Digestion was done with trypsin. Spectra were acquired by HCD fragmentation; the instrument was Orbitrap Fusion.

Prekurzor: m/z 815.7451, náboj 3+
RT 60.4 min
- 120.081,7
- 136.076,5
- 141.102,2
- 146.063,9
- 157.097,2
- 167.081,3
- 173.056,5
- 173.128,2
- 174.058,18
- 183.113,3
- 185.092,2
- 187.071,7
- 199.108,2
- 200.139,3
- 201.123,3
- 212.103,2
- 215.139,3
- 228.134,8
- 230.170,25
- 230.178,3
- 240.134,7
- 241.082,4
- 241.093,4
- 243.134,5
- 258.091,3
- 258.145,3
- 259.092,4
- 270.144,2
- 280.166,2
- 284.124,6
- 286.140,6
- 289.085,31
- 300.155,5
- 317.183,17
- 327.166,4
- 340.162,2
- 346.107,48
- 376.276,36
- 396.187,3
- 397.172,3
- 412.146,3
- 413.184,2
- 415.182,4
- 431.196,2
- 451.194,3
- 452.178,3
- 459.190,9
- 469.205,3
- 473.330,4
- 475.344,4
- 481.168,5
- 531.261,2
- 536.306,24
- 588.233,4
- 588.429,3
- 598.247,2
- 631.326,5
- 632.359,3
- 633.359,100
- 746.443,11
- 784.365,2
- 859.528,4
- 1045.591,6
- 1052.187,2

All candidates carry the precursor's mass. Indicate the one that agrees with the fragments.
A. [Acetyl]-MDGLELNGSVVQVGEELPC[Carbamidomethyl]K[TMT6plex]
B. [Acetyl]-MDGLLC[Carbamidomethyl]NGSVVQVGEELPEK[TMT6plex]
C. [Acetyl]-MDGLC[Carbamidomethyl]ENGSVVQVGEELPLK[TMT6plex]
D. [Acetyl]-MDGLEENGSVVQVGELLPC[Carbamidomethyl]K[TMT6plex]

The answer is [Acetyl]-MDGLEENGSVVQVGELLPC[Carbamidomethyl]K[TMT6plex], option D. Matched b and y ions per candidate: 10 for A, 5 for B, 5 for C and 12 for D.

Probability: 99%
Fragment assignments: y1 at 376.276, y2 at 536.306, y3 at 633.359, y3++ at 317.183, y4 at 746.443, y5 at 859.528, y7 at 1045.591, b1 at 174.058, b2 at 289.085, b3 at 346.107, b4 at 459.190, b5 at 588.233, a1 at 146.063, a4 at 431.196, int(VG) at 157.097, int(DG) at 173.056, int(GE) at 187.071, int(VQ-CO) at 200.139, int(LE-CO) at 215.139, int(VQ) at 228.134, int(EE-H2O) at 241.082, int(LE) at 243.134, int(PC[Carbamidomethyl]) at 258.091, int(EE) at 259.092, int(DGL) at 286.140, int(GLE) at 300.155, int(DGLE) at 415.182, whole tag at 230.170